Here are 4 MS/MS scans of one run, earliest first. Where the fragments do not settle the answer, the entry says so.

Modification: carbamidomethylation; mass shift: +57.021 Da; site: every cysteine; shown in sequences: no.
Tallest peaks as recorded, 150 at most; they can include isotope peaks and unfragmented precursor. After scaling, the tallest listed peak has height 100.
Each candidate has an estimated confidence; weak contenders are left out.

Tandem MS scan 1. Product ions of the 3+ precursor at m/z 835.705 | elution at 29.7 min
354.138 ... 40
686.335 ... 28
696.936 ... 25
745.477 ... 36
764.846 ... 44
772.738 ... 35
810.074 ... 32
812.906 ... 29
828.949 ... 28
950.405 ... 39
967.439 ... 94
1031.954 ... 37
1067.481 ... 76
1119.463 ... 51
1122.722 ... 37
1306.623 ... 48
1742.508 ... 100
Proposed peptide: ENQAEGPESEQDKLESADNETGK [toss-up, 60%]
Observed mass: 2504.093 Da
Peak annotations:
950.405,y_9
1306.623,y_12
967.439,y_18^2+
1031.954,y_19^2+
1067.481,y_20^2+
354.138,b_3-H2O

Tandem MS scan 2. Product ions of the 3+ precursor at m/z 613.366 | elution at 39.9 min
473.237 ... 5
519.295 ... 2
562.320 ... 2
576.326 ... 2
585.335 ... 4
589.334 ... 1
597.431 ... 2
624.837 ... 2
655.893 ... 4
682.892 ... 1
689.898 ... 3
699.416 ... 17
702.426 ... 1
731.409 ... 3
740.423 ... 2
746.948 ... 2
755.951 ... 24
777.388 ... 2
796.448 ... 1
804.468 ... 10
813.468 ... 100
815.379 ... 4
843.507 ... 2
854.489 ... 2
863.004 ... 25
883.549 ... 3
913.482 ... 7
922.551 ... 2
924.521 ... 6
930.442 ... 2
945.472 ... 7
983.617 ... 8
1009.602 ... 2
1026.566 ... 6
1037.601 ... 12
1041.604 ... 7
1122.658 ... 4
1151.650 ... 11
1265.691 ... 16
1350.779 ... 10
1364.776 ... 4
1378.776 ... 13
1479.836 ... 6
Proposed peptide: LVDLSLRPELLNNLTK [near certain, 99%]
Theoretical neutral mass: 1837.0673 Da
Bonds covered: 8 of 15
Observed mass: 1837.076 Da
Peak annotations:
589.334,y_5
702.426,y_6
1041.604,y_9
655.893,y_11^2+
699.416,y_12^2+
755.951,y_13^2+
813.468,y_14^2+
863.004,y_15^2+
746.948,y_13-H2O^2+
804.468,y_14-H2O^2+
854.489,y_15-NH3^2+

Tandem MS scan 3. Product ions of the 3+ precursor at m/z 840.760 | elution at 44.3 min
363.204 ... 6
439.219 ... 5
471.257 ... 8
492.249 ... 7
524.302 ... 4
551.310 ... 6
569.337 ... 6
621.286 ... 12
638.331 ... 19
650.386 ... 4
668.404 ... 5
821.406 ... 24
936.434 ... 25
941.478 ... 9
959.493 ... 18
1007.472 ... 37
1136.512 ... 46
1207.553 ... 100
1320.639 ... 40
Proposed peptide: QLVDIVGSM[+15.9949]LQIAEADSLEESTR [near certain, 99%]
Theoretical neutral mass: 2519.2425 Da
Bonds covered: 12 of 22
Observed mass: 2519.258 Da
Peak annotations:
363.204,y_3
492.249,y_4
621.286,y_5
821.406,y_7
936.434,y_8
1007.472,y_9
1136.512,y_10
1207.553,y_11
1320.639,y_12
569.337,b_5
668.404,b_6
959.493,b_9
439.219,b_4-NH3
650.386,b_6-H2O
941.478,b_9-H2O

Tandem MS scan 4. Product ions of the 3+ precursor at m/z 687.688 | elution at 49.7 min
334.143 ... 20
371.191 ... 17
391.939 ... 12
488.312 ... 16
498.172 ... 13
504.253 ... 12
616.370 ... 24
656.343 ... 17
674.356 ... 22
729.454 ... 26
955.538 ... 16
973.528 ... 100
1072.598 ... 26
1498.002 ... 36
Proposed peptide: FADVAGIDEAVDELQELVK [very likely, 90%]
Theoretical neutral mass: 2060.0314 Da
Bonds covered: 8 of 18
Observed mass: 2060.042 Da
Peak annotations:
488.312,y_4
616.370,y_5
729.454,y_6
973.528,y_8
1072.598,y_9
334.143,b_3
504.253,b_5
674.356,b_7
656.343,b_7-H2O

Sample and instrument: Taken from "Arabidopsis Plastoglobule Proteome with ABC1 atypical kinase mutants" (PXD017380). Organism of origin: Arabidopsis thaliana. The study asks how loss of ABC1 atypical kinases changes the protein composition of chloroplast plastoglobules and thylakoids in Arabidopsis. Wild type and null mutants abc1k1, abc1k3 and abc1k6 were grown on soil, and plastoglobule and thylakoid proteins were separated on two gels (biological replicates). Each lane was cut into gel slices and analysed by label-free LC-MS/MS. Recorded for this sample: strain: Col-0; time: 2.5 weeks growth; medium: soil, 16 hour photoperiod. The protease here was trypsin. Instrument | Q Exactive.